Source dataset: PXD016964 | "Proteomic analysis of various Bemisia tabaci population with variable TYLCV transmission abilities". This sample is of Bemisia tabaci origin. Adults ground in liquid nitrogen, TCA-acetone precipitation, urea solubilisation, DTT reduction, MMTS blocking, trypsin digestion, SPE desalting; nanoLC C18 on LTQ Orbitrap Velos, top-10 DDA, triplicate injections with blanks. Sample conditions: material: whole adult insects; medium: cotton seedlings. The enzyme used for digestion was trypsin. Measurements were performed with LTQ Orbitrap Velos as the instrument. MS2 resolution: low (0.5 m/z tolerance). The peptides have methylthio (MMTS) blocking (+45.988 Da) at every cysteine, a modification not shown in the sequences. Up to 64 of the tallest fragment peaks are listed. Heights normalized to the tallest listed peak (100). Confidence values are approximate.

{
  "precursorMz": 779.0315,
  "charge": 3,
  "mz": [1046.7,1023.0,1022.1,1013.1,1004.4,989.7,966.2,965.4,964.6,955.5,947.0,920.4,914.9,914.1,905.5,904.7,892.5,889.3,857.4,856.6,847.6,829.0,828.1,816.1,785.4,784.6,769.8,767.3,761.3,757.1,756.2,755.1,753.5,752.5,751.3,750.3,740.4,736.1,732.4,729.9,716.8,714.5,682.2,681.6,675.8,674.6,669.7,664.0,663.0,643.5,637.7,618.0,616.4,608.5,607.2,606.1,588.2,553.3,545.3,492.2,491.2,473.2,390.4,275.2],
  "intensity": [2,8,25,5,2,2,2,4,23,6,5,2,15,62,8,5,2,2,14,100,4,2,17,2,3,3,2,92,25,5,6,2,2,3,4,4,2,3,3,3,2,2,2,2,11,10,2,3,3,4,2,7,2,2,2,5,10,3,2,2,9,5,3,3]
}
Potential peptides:
  EYDTDGSGYIEADELKNFLR, 99%
Modifications: none
Elemental formula: C102H151N25O38
Precursor error: +3.2 ppm
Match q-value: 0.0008
Organism: Bemisia tabaci
Neutral mass: 2334.073 Da
Explained peaks: 491.2: b4-H2O, 492.2: b4-H2O M+1, 618.0: y10^2+, 674.6: y11^2+, 675.8: y18-H2O^3+, 750.3: b7-H2O, 756.2: y12^2+, 784.6: y13^2+, 828.1: y14^2+, 856.6: y15^2+, 914.1: y16^2+, 964.6: y17^2+, 1022.1: y18^2+